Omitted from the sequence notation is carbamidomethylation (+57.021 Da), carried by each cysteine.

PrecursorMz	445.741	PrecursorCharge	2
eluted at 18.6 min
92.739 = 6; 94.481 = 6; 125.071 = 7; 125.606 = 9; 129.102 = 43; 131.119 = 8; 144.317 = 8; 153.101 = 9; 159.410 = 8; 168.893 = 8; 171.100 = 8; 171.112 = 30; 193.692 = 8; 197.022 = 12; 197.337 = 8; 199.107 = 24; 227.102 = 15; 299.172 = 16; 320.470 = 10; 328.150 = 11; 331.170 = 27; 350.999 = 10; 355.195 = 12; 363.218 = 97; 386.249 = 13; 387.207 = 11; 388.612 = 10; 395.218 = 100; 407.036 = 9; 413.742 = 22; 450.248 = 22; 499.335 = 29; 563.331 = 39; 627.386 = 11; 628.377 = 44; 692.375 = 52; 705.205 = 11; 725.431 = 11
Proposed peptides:
1) TPELM[Oxidation]RK (prob. 98%)
Chemical formula: C37H67N11O12S | Calculated monoisotopic mass: 889.4691 Da | Explained intensity: 68% | Backbone bonds with an ion: 4 of 6 | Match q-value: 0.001 | Taxon: Flavobacterium johnsoniae | Precursor neutral mass: 889.467 Da | Order not shown by the fragments: M5-K7
Fragment matches: y1-H2O+ 129.10, a2+ 171.11, b2+ 199.11, b3+ 328.15, y6-CH4SO++ 363.22, y3-CH4SO+ 386.25, y6++ 395.22, p-CH4SO++ 413.74, y3+ 450.25, y4-CH4SO+ 499.34, y4+ 563.33, y5-CH4SO+ 628.38, y5+ 692.38, y6-CH4SO+ 725.43

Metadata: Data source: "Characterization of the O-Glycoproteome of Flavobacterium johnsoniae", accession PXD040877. Sample species: Flavobacterium johnsoniae UW101. Proteolysis: trypsin. The instrument in this experiment was Orbitrap Fusion Lumos.